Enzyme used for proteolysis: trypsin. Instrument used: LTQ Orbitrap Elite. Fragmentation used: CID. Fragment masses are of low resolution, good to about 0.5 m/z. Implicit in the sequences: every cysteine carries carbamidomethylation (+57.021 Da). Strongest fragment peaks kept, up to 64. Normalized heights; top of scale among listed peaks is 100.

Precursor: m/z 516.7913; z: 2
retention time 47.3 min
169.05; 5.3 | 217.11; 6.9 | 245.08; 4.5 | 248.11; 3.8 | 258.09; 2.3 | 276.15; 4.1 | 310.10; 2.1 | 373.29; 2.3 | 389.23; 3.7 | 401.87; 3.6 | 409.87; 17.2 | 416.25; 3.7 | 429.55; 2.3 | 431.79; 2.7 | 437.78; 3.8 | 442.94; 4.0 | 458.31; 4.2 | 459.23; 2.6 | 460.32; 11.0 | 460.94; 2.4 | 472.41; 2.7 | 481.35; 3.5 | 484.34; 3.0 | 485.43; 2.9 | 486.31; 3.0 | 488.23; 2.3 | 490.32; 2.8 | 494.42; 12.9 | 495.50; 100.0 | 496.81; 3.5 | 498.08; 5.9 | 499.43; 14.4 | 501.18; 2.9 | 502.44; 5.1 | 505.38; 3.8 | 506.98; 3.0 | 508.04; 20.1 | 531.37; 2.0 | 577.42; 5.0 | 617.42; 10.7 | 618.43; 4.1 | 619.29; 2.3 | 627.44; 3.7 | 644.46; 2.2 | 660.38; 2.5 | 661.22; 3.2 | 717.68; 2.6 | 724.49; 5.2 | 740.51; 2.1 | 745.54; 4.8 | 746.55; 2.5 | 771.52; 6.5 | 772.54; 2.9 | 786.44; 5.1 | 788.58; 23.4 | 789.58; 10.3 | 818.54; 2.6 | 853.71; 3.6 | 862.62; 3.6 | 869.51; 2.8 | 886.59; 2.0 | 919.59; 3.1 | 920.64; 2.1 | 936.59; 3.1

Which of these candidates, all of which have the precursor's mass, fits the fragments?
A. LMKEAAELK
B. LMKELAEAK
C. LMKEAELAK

Answer: A, LMKEAAELK. Number of matched b and y ions: 11 for A, 9 for B and 9 for C.

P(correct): 0.95
Fragment matches: 217.11 -> a2 | 245.08 -> b2 | 373.29 -> b3 | 389.23 -> y3 | 460.32 -> y4 | 484.34 -> b4-H2O | 502.44 -> b4 | 508.04 -> parent-H2O(2+) | 531.37 -> y5 | 627.44 -> b6-NH3 | 644.46 -> b6 | 660.38 -> y6 | 771.52 -> y7-NH3 | 772.54 -> y7-NH3 isotope | 788.58 -> y7 | 789.58 -> y7 isotope | 869.51 -> b8-NH3 | 886.59 -> b8 | 919.59 -> y8 | 920.64 -> y8 isotope